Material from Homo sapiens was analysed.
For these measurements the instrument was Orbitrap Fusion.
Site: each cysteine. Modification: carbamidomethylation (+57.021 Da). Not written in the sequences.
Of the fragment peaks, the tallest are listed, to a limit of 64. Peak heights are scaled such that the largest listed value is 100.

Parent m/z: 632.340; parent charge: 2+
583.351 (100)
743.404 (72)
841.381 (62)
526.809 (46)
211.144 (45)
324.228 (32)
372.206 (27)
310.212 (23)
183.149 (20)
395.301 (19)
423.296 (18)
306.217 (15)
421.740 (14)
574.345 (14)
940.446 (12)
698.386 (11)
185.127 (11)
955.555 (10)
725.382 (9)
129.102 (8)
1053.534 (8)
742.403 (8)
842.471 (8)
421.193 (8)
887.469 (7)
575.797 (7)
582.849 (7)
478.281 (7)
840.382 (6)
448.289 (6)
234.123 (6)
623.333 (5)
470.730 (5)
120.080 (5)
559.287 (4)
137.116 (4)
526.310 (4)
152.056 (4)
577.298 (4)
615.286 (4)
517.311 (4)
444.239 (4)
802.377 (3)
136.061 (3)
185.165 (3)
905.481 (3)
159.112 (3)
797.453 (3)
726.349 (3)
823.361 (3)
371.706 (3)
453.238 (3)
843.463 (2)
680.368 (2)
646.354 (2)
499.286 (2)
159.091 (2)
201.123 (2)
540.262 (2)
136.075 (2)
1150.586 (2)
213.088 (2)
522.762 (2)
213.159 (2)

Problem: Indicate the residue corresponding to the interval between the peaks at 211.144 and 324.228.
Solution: The residue mass of leucine or isoleucine (L/I) is 113.084, which matches the gap of 113.084.

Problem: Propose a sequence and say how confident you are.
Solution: LPLVPES(ph)PR(+10)R(+10)
Estimated confidence: 99%
Other contenders: nothing close

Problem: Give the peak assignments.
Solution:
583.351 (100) p-H3PO4++
743.404 (72) y(6)-H3PO4
841.381 (62) y(6)
526.809 (46) y(9)-H3PO4++
211.144 (45) b(2)
324.228 (32) b(3)
372.206 (27) y(6)-H3PO4++
310.212 (23) internal-PLV
183.149 (20) a(2)
395.301 (19) a(4)
423.296 (18) b(4)
306.217 (15) b(3)-H2O
421.740 (14) y(7)-H3PO4++
574.345 (14) n/a
940.446 (12) y(7)
698.386 (11) n/a
185.127 (11) y(1)
955.555 (10) y(8)-H3PO4
725.382 (9) n/a
129.102 (8) n/a
1053.534 (8) y(8)
742.403 (8) n/a
842.471 (8) y(7)-H3PO4
421.193 (8) y(6)++
887.469 (7) n/a
575.797 (7) y(9)++
582.849 (7) n/a
478.281 (7) y(8)-H3PO4++
840.382 (6) n/a
448.289 (6) y(3)
234.123 (6) n/a
623.333 (5) p-H2O++
470.730 (5) y(7)++
120.080 (5) n/a
559.287 (4) n/a
137.116 (4) n/a
526.310 (4) n/a
152.056 (4) n/a
577.298 (4) n/a
615.286 (4) y(4)
517.311 (4) y(4)-H3PO4
444.239 (4) n/a
802.377 (3) n/a
136.061 (3) n/a
185.165 (3) internal-LV-CO
905.481 (3) n/a
159.112 (3) n/a
797.453 (3) n/a
726.349 (3) n/a
823.361 (3) n/a
371.706 (3) n/a
453.238 (3) n/a
843.463 (2) y(7)-H3PO4 M+1
680.368 (2) n/a
646.354 (2) y(5)-H3PO4
499.286 (2) n/a
159.091 (2) n/a
201.123 (2) n/a
540.262 (2) n/a
136.075 (2) n/a
1150.586 (2) y(9)
213.088 (2) n/a
522.762 (2) n/a
213.159 (2) internal-LV